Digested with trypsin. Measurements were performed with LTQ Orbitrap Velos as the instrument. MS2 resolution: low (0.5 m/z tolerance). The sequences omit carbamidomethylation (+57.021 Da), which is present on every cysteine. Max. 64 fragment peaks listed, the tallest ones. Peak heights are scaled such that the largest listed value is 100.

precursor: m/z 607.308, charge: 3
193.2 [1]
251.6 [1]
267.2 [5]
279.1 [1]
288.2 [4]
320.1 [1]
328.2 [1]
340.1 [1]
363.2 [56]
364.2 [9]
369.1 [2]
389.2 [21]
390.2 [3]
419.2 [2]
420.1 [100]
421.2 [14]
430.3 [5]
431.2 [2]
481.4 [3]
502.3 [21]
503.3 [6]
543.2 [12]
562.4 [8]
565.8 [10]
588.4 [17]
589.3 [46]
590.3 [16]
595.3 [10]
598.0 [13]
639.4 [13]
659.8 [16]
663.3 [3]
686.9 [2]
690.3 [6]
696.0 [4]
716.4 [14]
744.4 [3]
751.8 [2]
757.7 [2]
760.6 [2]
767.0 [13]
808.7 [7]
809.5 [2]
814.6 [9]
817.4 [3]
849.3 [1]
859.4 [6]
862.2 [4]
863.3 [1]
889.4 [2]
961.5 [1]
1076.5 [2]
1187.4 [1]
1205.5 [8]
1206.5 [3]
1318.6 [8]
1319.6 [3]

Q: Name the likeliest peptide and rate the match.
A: DANEIFGDVDELLTIR
Match probability: 99%

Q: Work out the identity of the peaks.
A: y2 at 288.2, y3 at 389.2, y3 isotope at 390.2, b9++ at 481.4, y4 at 502.3, y4 isotope at 503.3, b5 at 543.2, y10++ at 565.8, y11++ at 639.4, b12++ at 659.8, y12-H2O++ at 686.9, b6 at 690.3, y12++ at 696.0, b13++ at 716.4, y6 at 744.4, b14++ at 767.0, b15-H2O++ at 814.6, y14++ at 817.4, y7 at 859.4, b8 at 862.2, b8 isotope at 863.3, b10 at 1076.5, b11 at 1205.5, b11 isotope at 1206.5, b12 at 1318.6, b12 isotope at 1319.6

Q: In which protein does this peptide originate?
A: Transcription elongation factor SPT6 homolog (SPT6, A8MS85), residues 216 to 231 (other genes whose proteins hold it: 3).

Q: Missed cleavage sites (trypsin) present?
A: Zero.

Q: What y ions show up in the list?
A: y2, y3, y4, y6, y7, y10, y11, y12 and y14.

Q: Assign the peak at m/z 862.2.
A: The ion b8 gives the peak at m/z 862.2; it corresponds to the first 8 residues (DANEIFGD), charge 1+.